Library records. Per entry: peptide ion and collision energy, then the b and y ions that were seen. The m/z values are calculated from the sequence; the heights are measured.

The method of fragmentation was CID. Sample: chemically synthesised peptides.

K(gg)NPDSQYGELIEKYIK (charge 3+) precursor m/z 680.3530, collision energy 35
340.703	40	y5++
357.188	40	b2
423.260	20	y3
454.241	10	b3
546.819	10	y9++
551.355	30	y4
628.350	10	y10++
735.896	50	y12++
784.358	20	b6
793.482	50	y6
841.935	999	y14++
890.431	30	b14++
898.957	40	y15++
906.566	20	y7
946.973	20	b15++
947.422	40	b7
1092.630	20	y9
1133.486	10	b9

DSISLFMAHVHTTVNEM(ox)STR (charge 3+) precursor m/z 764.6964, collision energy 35
276.167	20	y2
316.150	50	b3
403.182	60	b4
510.234	40	y4
516.266	30	b5
527.745	40	y9++
551.273	20	b10++
596.275	60	y10++
619.803	80	b11++
639.277	60	y5
645.809	90	y11++
663.335	50	b6
670.327	80	b12++
714.338	260	y12++
720.851	150	b13++
749.857	180	y13++
753.320	300	y6
794.375	20	b7
815.377	340	y14++
827.406	70	b15++
852.388	80	y7
865.412	40	b8
888.911	919	y15++
891.928	40	b16++
945.453	420	y16++
953.436	120	y8
965.445	40	b17++
988.969	999	y17++
1002.471	60	b9
1008.961	20	b18++
1045.511	60	y18++
1054.483	110	y9
1059.485	20	b19++
1101.540	50	b10
1191.542	50	y10
1238.599	20	b11
1290.611	20	y11

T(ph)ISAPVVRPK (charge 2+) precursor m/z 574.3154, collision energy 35
244.166	40	y2
295.105	130	b2
348.232	210	y6++
382.137	90	b3
383.750	40	y7++
400.267	140	y3
427.266	999	y8++
452.736	20	b8++
453.174	20	b4
483.808	599	y9++
499.335	70	y4
598.404	40	y5
695.456	579	y6
748.364	30	b7
766.493	190	y7
853.525	210	y8
904.465	60	b8
1001.518	30	b9

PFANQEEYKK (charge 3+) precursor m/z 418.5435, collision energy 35
147.113	70	y1
219.639	90	y3++
245.128	170	b2
275.208	210	y2
284.160	40	y4++
316.166	150	b3
348.682	50	y5++
412.711	100	y6++
430.208	170	b4
438.271	280	y3
469.733	90	y7++
505.251	969	y8++
554.259	70	b9++
558.267	180	b5
567.314	440	y4
578.785	999	y9++
687.310	60	b6
696.356	160	y5
816.352	40	b7
824.415	20	y6
938.458	20	y7
979.416	20	b8

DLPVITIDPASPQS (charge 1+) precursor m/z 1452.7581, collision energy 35
425.239	20	b4
538.324	30	b5
586.283	420	y6
639.371	130	b6
701.310	390	y7
752.455	120	b7
814.394	50	y8
867.482	100	b8
915.442	140	y9
964.535	20	b9
1028.526	160	y10
1035.572	120	b10
1122.604	999	b11
1219.657	10	b12
1224.647	350	y12
1337.731	50	y13
1347.715	250	b13